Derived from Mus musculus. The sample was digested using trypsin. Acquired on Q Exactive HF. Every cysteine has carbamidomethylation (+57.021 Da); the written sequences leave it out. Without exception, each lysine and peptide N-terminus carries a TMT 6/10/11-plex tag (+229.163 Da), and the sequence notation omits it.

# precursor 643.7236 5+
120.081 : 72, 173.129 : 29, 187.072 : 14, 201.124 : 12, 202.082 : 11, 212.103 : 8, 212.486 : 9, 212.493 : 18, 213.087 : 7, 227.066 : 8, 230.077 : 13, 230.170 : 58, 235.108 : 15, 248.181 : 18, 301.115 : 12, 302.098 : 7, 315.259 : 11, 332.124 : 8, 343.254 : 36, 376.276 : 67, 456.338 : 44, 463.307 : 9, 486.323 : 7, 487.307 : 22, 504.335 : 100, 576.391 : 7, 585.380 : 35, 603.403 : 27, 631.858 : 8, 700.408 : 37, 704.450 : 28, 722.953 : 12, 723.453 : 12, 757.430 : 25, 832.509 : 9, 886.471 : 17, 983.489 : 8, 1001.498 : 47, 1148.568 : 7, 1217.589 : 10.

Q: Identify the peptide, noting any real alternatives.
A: {"LLEDGEDFSLNDALDSSNSMQTVQK": "99%"}

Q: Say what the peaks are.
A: {"376.276": "y1", "504.335": "y2", "603.403": "y3", "704.450": "y4", "832.509": "y5", "343.254": "b1", "456.338": "b2", "585.380": "b3", "700.408": "b4", "757.430": "b5", "886.471": "b6", "1001.498": "b7", "1148.568": "b8", "486.323": "y2-H2O", "487.307": "y2-NH3", "983.489": "b7-H2O", "1217.589": "b9-H2O", "315.259": "a1", "173.129": "internal SL-CO", "187.072": "internal GE", "201.124": "internal SL", "202.082": "internal SN", "230.077": "internal ND", "235.108": "internal FS", "301.115": "internal NDA", "302.098": "internal EDG", "120.081": "imm F", "230.170": "intact tag"}

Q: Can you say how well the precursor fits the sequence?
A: Taking 643.7223 as the calculated m/z, the error equals +2.0 ppm.

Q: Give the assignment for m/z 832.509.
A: m/z 832.509 is identified as y5, representing the last 5 residues (QTVQK), charge 1+.